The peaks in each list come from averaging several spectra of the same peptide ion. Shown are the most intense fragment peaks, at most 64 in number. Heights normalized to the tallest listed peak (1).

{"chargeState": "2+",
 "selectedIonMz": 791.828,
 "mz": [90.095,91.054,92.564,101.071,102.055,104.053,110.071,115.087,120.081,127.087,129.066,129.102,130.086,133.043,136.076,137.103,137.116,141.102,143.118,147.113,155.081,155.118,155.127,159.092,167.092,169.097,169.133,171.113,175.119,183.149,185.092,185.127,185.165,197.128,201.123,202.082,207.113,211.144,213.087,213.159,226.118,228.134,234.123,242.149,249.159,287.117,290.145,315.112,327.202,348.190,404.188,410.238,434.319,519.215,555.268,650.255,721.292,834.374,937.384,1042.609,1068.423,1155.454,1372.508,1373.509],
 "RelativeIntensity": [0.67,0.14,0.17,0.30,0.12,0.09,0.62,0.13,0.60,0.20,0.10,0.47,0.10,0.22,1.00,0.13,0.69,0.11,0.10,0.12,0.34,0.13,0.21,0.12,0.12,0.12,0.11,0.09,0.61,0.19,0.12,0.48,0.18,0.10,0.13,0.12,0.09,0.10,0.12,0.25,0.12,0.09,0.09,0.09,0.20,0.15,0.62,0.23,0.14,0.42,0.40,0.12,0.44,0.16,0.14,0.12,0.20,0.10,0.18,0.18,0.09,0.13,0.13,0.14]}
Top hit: LPGC[Carbamidomethyl]SMCLAMN[Deamidated]NDR
Match confidence: 65%
Could also be: LPGC[Carbamidomethyl]SMCLAMNN[Deamidated]DR [35%]
The peaks do not settle the modification site.
Source protein: 3-isopropylmalate dehydratase large subunit (leuC, P0A6A6); Location: 404-417; Taxon: Escherichia coli
Fragment annotation for the leading candidate: 104.053: Imm-M | 133.043: Imm-C(cam) | 175.119: y1 | 183.149: a2 | 211.144: b2 | 290.145: y2 | 315.112: int. PGC[Carbamidomethyl] | 404.188: y3 | 519.215: y4 | 650.255: y5 | 721.292: y6 | 834.374: y7 | 937.384: y8 | 1068.423: y9 | 1155.454: y10 | 1372.508: y12 | 1373.509: y12 isotope

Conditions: Organism(s): Escherichia coli. Fragmented by HCD.